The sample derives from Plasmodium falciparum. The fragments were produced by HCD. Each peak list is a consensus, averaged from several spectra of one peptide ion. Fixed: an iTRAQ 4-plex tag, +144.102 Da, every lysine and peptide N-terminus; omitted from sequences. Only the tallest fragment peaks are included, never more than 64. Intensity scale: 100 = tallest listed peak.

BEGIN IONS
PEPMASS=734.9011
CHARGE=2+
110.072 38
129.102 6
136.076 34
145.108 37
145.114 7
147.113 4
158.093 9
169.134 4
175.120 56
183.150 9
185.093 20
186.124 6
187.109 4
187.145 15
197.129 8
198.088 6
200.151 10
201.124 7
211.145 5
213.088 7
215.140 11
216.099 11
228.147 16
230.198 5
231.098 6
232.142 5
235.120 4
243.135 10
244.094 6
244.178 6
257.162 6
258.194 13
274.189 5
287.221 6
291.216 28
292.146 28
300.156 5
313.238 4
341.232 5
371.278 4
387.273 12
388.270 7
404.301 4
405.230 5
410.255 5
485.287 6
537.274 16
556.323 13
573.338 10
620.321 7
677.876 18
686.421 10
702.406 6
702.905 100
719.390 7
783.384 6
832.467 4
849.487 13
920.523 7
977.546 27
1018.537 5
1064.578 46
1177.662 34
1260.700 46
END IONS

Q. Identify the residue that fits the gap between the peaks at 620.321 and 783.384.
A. The separation is 163.063, consistent with tyrosine (Y) at residue mass 163.063.

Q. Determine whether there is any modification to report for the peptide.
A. Yes, this peptide carries oxidation on M1.

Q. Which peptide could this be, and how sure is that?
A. M(ox)ISGAYLGEIVR
Probability correct: 99%

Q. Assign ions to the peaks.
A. 702.905 -> prec-CH4SO 2+; 175.120 -> y1; 1064.578 -> y10; 145.108 -> whole tag; 1177.662 -> y11; 136.076 -> imm(Y); 292.146 -> b1; 977.546 -> y9; 556.323 -> b5-CH4SO; 849.487 -> y7; 387.273 -> y3; 216.099 -> internal SGA; 686.421 -> y6; 573.338 -> y5; 158.093 -> y1-NH3; 620.321 -> b5; 719.390 -> b6-CH4SO; 920.523 -> y8; 485.287 -> b4-CH4SO; 783.384 -> b6; 257.162 -> y2-NH3; 198.088 -> internal SGA-H2O; 341.232 -> b2-CH4SO; 405.230 -> b2; 1018.537 -> b9-CH4SO; 300.156 -> internal LGE; 274.189 -> y2; 832.467 -> y7-NH3

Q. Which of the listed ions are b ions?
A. b1, b2, b5 and b6.